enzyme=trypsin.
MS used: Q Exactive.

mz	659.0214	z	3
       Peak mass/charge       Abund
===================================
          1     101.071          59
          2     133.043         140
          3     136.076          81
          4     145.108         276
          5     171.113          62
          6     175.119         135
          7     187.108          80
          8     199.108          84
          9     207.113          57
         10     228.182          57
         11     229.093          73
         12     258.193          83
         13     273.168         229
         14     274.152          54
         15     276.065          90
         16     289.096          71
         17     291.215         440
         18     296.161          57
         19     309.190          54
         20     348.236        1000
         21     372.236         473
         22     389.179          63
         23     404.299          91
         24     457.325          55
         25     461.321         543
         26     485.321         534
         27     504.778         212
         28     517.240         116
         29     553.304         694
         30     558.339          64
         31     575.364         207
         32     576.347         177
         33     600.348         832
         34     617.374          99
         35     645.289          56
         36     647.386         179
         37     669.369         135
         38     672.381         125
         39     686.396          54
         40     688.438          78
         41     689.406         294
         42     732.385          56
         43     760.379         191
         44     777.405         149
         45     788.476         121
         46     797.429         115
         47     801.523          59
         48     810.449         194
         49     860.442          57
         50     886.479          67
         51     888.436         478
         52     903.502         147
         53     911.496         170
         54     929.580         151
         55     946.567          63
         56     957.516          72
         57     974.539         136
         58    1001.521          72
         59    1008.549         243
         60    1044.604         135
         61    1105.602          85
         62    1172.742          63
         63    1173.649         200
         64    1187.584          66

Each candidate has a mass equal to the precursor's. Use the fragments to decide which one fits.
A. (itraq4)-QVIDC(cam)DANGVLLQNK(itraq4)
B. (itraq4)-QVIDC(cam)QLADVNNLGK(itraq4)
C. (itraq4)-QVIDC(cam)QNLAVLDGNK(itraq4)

B; (itraq4)-QVIDC(cam)QLADVNNLGK(itraq4). b and y ions that find a matching peak: 6 for A, 16 for B and 7 for C.

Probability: 0.99
Assigned peaks:
- 101.071: Imm-Q
- 133.043: Imm-C(cam)
- 145.108: whole tag
- 171.113: internal LG
- 229.093: internal NN
- 273.168: b1+
- 276.065: internal DC(cam)
- 289.096: internal C(cam)Q
- 291.215: y1+
- 348.236: y2+
- 372.236: b2+
- 457.325: a3+
- 461.321: y3+
- 485.321: b3+
- 558.339: y4-NH3+
- 575.364: y4+
- 600.348: b4+
- 672.381: y5-NH3+
- 689.406: y5+
- 732.385: a5+
- 760.379: b5+
- 788.476: y6+
- 860.442: a6+
- 886.479: y7-NH3+
- 888.436: b6+
- 903.502: y7+
- 957.516: y8-NH3+
- 974.539: y8+
- 1001.521: b7+
- 1187.584: b9+